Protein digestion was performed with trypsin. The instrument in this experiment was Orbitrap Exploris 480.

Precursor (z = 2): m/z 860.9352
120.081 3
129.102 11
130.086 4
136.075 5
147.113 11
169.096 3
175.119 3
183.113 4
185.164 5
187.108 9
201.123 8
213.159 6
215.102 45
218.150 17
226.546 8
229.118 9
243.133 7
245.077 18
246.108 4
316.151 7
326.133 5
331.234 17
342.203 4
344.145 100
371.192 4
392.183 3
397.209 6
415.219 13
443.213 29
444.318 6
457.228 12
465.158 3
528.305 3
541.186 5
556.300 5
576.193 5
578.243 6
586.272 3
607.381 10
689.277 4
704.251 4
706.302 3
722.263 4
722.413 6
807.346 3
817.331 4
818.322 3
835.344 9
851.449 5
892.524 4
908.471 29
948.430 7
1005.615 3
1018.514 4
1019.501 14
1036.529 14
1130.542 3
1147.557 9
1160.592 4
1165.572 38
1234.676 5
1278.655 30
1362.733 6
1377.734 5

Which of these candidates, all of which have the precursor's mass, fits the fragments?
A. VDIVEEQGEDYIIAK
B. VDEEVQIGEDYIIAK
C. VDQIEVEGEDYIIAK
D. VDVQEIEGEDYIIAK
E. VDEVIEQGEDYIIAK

Answer: E, VDEVIEQGEDYIIAK. The number of matched b and y ions is 12 for A, 11 for B, 9 for C, 9 for D and 16 for E.

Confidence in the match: almost certain
Identified fragments:
129.102 y1-H2O
130.086 y1-NH3
136.075 imm(Y)
147.113 y1
185.164 internal VI-CO
187.108 a2
201.123 y2-NH3
213.159 internal VI
215.102 b2
218.150 y2
229.118 internal EV
243.133 internal IE
245.077 internal DE
316.151 a3
326.133 b3-H2O
331.234 y3
342.203 internal EVI
344.145 b3
371.192 internal IEQ
392.183 internal DYI
415.219 a4
443.213 b4
444.318 y4
457.228 internal DEVI
465.158 internal GEDY
528.305 a5
556.300 b5
607.381 y5
722.413 y6
851.449 y7
908.471 y8
1018.514 y9-H2O
1019.501 y9-NH3
1036.529 y9
1147.557 y10-H2O
1165.572 y10
1278.655 y11
1377.734 y12